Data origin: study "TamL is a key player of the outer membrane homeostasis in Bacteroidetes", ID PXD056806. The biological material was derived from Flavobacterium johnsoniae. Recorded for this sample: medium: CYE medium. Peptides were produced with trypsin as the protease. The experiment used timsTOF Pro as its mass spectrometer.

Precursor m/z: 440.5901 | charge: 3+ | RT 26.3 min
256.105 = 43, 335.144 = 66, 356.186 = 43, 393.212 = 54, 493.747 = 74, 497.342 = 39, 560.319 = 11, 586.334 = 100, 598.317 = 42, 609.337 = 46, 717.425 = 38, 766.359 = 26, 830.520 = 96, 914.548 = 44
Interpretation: LSSTTLLNTNKK, good
Modified residues: none
Theoretical neutral mass: 1318.7456 Da
Precursor mass error: +2.1 ppm
Backbone bonds with an ion: 3 of 11
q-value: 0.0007
Annotated peaks: y6 717.425, y7 830.520, y10 2+ 560.319, y5-H2O 586.334, y8-NH3 914.548